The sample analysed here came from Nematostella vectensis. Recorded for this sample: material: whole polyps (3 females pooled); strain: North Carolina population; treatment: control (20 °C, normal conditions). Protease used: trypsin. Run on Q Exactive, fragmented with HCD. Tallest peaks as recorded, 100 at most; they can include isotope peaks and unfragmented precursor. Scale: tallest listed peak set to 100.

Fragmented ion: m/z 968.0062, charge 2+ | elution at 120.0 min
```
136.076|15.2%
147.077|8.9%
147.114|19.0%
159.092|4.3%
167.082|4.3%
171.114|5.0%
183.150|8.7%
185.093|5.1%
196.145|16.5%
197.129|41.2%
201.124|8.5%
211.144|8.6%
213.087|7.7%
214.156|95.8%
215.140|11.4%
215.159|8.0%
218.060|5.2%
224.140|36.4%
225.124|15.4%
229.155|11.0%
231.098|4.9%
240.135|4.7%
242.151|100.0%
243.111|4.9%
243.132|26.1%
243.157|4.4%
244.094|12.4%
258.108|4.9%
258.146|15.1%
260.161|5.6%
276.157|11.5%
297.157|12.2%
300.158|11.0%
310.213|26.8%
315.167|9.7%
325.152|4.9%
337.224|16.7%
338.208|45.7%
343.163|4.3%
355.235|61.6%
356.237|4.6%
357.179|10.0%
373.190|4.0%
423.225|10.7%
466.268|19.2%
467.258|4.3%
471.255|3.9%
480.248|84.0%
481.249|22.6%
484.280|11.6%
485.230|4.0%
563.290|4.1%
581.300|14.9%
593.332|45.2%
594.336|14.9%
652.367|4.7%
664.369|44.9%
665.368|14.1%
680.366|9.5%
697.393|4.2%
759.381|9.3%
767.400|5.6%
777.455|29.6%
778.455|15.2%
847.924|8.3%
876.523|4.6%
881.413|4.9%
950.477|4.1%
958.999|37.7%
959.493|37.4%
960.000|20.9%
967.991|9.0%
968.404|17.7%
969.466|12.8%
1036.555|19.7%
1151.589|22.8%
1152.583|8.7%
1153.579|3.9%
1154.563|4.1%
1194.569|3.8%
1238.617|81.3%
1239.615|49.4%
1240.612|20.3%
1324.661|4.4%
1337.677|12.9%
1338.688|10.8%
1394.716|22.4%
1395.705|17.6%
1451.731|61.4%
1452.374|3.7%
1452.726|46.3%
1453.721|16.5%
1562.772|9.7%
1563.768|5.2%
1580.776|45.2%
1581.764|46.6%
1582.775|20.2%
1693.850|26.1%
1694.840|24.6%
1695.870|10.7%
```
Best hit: QLIEGGVSDC[+57.0215]VLALGFEK
Confidence in the match: 99%
Close rivals: none found
Modified residues: carbamidomethylation on C10
Monoisotopic mass: 1933.9819 Da
Share of listed intensity explained: 76%
Cleavages seen: 16 of 17
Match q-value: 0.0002
Protein: Sterol carrier protein 2 (NEMVEDRAFT_v1g207642, A7S6P2)
Protein positions: 97-114
Measured neutral mass: 1933.998 Da
Fragment annotation: 147.11 y1, 171.11 LG internal, 214.16 a2, 215.16 a2 13C, 224.14 b2-H2O, 225.12 b2-NH3, 242.15 b2, 243.16 b2 13C, 244.09 EGG internal, 258.15 y2-H2O, 276.16 y2, 300.16 IEG internal, 337.22 b3-H2O, 338.21 b3-NH3, 343.16 EGGV internal, 355.24 b3, 356.24 b3 13C, 357.18 IEGG internal, 373.19 C[+57.0215]VL internal, 423.23 y3, 466.27 b4-H2O, 467.26 b4-NH3, 480.25 y4, 481.25 y4 13C, 484.28 b4, 581.30 b6-NH3, 593.33 y5, 594.34 y5 13C, 664.37 y6, 665.37 y6 13C, 680.37 b7-NH3, 697.39 b7, 767.40 b8-NH3, 777.46 y7, 778.46 y7 13C, 876.52 y8, 959.00 p-H2O++, 959.49 p-H2O++ 13C, 960.00 p-H2O++ 13C2, 1036.56 y9, 1151.59 y10, 1152.58 y10 13C, 1153.58 y10 13C2, 1238.62 y11, 1239.62 y11 13C, 1240.61 y11 13C2, 1324.66 b13-H2O, 1337.68 y12, 1338.69 y12 13C, 1394.72 y13, 1451.73 y14, 1452.73 y14 13C, 1453.72 y14 13C2, 1562.77 y15-H2O, 1563.77 y15-H2O 13C, 1580.78 y15, 1693.85 y16, 1694.84 y16 13C